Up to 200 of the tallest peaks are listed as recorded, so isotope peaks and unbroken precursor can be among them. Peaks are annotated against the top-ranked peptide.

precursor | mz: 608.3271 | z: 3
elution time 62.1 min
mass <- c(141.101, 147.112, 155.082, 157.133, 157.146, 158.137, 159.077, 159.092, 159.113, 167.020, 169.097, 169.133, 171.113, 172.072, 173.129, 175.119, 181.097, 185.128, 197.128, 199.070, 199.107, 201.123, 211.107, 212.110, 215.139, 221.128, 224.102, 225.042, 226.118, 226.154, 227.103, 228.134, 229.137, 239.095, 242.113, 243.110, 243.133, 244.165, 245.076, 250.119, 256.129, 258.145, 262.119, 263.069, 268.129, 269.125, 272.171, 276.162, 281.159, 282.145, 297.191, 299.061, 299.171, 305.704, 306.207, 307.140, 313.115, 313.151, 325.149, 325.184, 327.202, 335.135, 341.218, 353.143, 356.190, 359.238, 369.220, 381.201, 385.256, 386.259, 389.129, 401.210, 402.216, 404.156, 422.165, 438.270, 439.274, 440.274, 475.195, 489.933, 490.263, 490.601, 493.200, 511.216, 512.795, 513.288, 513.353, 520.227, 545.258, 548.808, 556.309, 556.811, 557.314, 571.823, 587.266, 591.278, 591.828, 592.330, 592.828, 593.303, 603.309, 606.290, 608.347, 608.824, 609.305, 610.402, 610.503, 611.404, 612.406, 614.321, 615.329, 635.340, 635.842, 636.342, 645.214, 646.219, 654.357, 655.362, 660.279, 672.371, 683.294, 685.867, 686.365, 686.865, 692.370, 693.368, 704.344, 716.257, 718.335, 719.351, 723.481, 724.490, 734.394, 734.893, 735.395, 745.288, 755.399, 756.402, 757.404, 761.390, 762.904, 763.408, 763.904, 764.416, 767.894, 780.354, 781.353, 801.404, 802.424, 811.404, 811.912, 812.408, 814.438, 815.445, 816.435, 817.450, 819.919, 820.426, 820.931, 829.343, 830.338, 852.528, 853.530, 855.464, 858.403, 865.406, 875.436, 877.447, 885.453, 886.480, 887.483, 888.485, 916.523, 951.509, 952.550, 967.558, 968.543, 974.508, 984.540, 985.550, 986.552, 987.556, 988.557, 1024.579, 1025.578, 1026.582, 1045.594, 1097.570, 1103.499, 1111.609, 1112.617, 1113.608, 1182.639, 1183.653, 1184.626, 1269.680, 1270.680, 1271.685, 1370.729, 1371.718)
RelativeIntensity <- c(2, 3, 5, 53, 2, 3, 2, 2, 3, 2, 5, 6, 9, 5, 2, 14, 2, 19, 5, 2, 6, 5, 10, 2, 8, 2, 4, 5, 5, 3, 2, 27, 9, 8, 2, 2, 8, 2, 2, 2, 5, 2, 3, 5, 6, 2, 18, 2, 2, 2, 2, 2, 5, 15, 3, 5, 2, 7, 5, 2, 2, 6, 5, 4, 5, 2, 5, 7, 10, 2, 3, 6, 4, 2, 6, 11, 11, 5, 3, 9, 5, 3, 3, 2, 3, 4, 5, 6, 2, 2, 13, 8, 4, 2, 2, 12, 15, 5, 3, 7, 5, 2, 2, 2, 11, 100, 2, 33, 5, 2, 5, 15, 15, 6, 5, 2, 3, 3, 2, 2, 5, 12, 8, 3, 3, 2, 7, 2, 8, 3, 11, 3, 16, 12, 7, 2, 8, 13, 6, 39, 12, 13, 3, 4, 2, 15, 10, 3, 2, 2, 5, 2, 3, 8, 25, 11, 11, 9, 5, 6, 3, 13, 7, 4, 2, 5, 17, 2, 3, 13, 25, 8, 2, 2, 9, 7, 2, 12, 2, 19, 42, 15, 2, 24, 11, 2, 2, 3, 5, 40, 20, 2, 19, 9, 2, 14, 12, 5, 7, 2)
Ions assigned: 175.119: y1 +R; 272.171: y2 +P; 385.256: y3 +L; 513.353: y4 +K; 610.402: y5 +P; 305.704: y5²⁺; 723.481: y6 +I; 852.528: y7 +E; 967.558: y8 +D; 1024.579: y9 +G; 512.795: y9²⁺; 1111.609: y10 +S; 556.309: y10²⁺; 1182.639: y11 +A; 591.828: y11²⁺; 1269.680: y12 +S; 635.340: y12²⁺; 1370.729: y13 +T; 685.867: y13²⁺; 734.394: y14²⁺ +P; 762.904: y15²⁺ +G; 819.919: y16²⁺ +N; 185.128: b2 +AI; 299.171: b3 +N; 356.190: b4 +G; 297.191: y5-NH3²⁺; 811.404: y16-NH3²⁺; 281.159: b3-H2O; 282.145: b3-NH3; 767.894: b16-NH3²⁺; 157.133: a2; 155.082: internal GP; 159.077: internal SA; 171.113: internal PT-CO; 172.072: internal NG; 181.097: internal PT-H2O; 199.107: internal PT; 215.139: internal EI-CO; 226.154: internal PK; 228.134: internal IN; 243.133: internal EI; 245.076: internal DE; 256.129: internal GPT; 269.125: internal NGP; 389.129: internal SGDE; 158.137: a2 M+1; 229.137: internal IN M+1; 306.207: y5²⁺ M+1; 386.259: y3 M+1; 556.811: y10²⁺ M+1; 557.314: y10²⁺ M+2; 592.330: y11²⁺ M+1; 592.828: y11²⁺ M+2; 611.404: y5 M+1; 612.406: y5 M+2; 635.842: y12²⁺ M+1; 636.342: y12²⁺ M+2; 686.365: y13²⁺ M+1; 686.865: y13²⁺ M+2; 724.490: y6 M+1; 734.893: y14²⁺ M+1; 735.395: y14²⁺ M+2; 763.408: y15²⁺ M+1; 763.904: y15²⁺ M+2; 820.426: y16²⁺ M+1; 820.931: y16²⁺ M+2; 853.530: y7 M+1; 1025.578: y9 M+1; 1026.582: y9 M+2; 1112.617: y10 M+1; 1270.680: y12 M+1; 1271.685: y12 M+2
ID: AINGPTSASGDEIPKLPR
ID confidence: secure, 99%
Mods: none
Calculated mass: 1821.9585 Da
Explained intensity: 52%
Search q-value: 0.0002
Observed mass: 1821.959 Da

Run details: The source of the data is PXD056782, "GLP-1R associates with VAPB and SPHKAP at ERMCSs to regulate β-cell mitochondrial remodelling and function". Biological source: Rattus norvegicus. Enzyme: trypsin. Spectra were acquired by HCD fragmentation; the instrument was Q Exactive.